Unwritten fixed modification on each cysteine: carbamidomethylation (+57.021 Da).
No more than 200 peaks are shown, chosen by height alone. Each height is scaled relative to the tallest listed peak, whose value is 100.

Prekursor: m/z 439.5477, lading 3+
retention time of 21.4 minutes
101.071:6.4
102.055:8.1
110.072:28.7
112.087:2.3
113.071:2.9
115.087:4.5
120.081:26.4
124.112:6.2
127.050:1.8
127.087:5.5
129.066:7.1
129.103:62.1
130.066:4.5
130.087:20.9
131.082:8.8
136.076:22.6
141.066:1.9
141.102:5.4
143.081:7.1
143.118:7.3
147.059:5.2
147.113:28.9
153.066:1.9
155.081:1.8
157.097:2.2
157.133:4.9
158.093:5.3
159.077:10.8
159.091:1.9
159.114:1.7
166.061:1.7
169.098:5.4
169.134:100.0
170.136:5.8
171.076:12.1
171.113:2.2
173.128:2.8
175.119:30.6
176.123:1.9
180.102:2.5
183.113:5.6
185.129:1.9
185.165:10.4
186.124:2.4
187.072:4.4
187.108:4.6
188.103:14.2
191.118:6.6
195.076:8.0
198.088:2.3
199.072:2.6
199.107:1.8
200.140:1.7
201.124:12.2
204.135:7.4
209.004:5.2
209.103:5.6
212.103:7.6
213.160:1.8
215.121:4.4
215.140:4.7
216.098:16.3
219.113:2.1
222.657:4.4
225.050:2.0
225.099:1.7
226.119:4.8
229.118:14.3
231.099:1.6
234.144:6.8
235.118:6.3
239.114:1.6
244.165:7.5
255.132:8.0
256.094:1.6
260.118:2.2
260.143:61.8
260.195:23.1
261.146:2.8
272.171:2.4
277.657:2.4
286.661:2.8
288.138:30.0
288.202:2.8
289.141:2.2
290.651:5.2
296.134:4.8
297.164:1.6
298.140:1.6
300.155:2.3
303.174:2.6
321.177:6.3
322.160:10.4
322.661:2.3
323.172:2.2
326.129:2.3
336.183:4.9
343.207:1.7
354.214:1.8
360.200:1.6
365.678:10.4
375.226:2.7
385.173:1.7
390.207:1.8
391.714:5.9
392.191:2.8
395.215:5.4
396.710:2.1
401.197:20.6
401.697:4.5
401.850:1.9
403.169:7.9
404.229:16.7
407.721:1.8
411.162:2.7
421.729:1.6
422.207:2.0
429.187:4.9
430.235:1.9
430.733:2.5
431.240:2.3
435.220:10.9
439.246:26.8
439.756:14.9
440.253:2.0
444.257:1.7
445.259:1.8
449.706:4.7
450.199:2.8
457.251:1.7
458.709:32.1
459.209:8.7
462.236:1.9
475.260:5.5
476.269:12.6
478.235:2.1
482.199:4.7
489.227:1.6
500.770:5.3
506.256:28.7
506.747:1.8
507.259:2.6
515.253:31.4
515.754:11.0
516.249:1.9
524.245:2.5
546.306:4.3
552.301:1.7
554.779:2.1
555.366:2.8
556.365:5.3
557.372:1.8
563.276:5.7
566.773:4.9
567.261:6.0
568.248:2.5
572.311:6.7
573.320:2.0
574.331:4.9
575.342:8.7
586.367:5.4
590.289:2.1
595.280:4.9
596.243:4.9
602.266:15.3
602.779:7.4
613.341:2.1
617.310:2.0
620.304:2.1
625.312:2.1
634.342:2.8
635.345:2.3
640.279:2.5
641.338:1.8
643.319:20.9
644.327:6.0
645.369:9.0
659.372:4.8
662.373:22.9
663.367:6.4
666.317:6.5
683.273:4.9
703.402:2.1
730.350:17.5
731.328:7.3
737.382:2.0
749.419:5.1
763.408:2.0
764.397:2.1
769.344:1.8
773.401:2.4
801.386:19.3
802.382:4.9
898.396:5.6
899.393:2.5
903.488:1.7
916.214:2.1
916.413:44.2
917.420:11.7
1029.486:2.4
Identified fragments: 147.113 y1, 234.144 y2, 321.177 y3, 435.220 y4, 506.256 y5, 643.319 y6, 322.160 y6^2+, 730.350 y7, 365.678 y7^2+, 801.386 y8, 401.197 y8^2+, 916.413 y9, 458.709 y9^2+, 515.253 y10^2+, 157.097 b1, 288.138 b2, 516.249 b4, 130.087 y1-NH3, 489.227 y5-NH3, 625.312 y6-H2O, 392.191 y8-H2O^2+, 898.396 y9-H2O, 449.706 y9-H2O^2+, 450.199 y9-NH3^2+, 129.103 a1, 260.143 a2, 131.082 int AS-CO, 141.066 int AS-H2O, 159.077 int AS, 187.072 int DA, 201.124 int ID-CO, 209.103 int HA, 225.099 int SH, 229.118 int ID, 296.134 int ASH, 300.155 int IDA, 411.162 int DASH, 110.072 H immonium, 261.146 a2 iso1, 289.141 b2 iso1, 322.661 y6^2+ iso1, 401.697 y8^2+ iso1, 459.209 y9^2+ iso1, 507.259 y5 iso1, 515.754 y10^2+ iso1, 644.327 y6 iso1, 899.393 y9-H2O iso1, 917.420 y9 iso1
Top candidate: [+43.0058]-LMIDASHANSSK
Match confidence: 0.80
Competing matches: something else (0.20)

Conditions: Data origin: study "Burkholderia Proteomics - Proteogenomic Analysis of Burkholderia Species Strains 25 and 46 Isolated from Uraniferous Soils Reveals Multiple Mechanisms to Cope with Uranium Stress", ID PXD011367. Biological source: Burkholderia sp. H5.7(2011). Sample details: strain: SRS-46; genome: SAMN08567954; material: cells; treatment: untreated (no uranium); dose: 0 µM uranium; time: 1 day; medium: 4 M medium with 0.04% yeast extract. The digestion used trypsin. Analysis was carried out on Q Exactive.